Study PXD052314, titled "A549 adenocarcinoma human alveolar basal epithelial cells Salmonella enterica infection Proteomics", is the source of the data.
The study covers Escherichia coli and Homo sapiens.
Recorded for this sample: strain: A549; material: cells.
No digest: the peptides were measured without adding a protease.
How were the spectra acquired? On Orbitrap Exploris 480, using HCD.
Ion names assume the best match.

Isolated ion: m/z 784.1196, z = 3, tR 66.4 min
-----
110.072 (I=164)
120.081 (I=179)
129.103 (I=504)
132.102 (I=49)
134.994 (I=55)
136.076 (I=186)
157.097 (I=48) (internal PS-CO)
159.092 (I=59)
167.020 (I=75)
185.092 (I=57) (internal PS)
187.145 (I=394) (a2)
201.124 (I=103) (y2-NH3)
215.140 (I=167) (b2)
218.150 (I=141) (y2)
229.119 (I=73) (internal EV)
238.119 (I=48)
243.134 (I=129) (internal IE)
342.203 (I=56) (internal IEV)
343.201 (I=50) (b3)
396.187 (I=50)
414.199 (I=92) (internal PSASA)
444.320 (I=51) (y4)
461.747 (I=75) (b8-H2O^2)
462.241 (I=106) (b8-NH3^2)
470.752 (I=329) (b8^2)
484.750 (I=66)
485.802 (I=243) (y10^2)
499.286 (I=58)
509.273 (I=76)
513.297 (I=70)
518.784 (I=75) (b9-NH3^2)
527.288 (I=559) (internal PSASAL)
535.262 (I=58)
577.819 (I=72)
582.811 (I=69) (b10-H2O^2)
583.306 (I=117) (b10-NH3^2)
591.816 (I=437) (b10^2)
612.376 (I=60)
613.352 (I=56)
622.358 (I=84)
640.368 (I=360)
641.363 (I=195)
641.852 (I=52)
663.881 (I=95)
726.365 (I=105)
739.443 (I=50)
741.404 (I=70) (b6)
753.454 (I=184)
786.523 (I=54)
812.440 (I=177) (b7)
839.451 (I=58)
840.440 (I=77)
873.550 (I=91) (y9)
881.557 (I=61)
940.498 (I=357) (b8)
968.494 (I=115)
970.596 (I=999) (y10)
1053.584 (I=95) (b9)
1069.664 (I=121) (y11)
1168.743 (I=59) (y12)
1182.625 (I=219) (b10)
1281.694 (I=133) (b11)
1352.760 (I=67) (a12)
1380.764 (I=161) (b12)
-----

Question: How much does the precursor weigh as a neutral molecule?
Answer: Computed: 2349.337 Da. Method: (m/z − 1.00728) × 3.

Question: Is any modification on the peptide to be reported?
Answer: The answer is no.

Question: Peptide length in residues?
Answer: A total of 22 residues.

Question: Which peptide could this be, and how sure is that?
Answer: TIQNRQAQIEVVPSASALIIKA (secure, 99%)

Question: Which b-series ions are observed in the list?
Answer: b2, b3, b6, b7, b8, b9, b10, b11 and b12.

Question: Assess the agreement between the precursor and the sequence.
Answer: The theoretical value, m/z 784.1199, yields a relative error of -0.4 ppm.

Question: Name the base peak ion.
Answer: The m/z 970.596 peak is y10, meaning the last 10 residues (PSASALIIKA), charge 1+.

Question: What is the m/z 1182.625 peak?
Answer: m/z 1182.625: b10, the first 10 residues (TIQNRQAQIE), charge 1+.